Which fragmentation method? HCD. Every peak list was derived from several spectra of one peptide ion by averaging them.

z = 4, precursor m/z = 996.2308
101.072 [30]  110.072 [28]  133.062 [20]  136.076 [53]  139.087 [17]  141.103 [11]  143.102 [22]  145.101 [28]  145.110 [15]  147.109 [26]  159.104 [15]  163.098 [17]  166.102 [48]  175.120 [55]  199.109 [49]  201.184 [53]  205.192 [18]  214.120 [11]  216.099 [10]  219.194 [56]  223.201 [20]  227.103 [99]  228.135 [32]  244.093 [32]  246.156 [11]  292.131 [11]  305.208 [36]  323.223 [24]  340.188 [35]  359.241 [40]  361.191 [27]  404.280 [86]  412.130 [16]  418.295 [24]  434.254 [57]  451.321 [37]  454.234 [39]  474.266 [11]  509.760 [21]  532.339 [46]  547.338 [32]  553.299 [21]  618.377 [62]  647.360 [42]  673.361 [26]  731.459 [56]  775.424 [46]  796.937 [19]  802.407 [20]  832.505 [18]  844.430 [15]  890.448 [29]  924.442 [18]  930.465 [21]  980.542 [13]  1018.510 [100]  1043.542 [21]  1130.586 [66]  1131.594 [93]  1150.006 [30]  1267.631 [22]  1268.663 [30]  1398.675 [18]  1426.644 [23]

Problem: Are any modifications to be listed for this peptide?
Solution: Yes; an iTRAQ 8-plex tag on the N-terminus, deamidation on N5 and carbamidomethylation on C15.

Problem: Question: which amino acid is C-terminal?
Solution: That is arginine (R).

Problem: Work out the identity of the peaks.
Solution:
- 175.120: y1
- 246.156: y2
- 359.241: y3
- 474.266: y4
- 673.361: y6
- 802.407: y7
- 930.465: y8
- 1043.542: y9
- 1130.586: y10
- 1267.631: y11
- 1398.675: y12
- 924.442: y16^2
- 1150.006: y19^2
- 404.280: b1
- 532.339: b2
- 647.360: b3
- 775.424: b4
- 890.448: b5
- 1018.510: b6
- 1131.594: b7
- 1426.644: b21^2
- 199.109: internal-PE-28
- 214.120: internal-NV
- 216.099: internal-QD-28
- 227.103: internal-PE
- 228.135: internal-LN
- 244.093: internal-QD
- 292.131: internal-YQ
- 340.188: internal-IPE
- 454.234: internal-N[+0.9840]QIP
- 553.299: internal-PELNV
- 101.072: Q immonium
- 110.072: H immonium
- 136.076: Y immonium
- 305.208: tag ion

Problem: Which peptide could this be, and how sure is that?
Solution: [+304.2054]-VQDQN[+0.9840]QIPELNVYQC[+57.0215]GTYQMHSLQEAQDIAR
Estimated probability: 99%
Next best: nothing close

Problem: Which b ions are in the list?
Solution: b1, b2, b3, b4, b5, b6, b7 and b21.

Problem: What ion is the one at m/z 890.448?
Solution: The ion b5 gives the peak at m/z 890.448; it corresponds to the first 5 residues (VQDQN), charge 1+.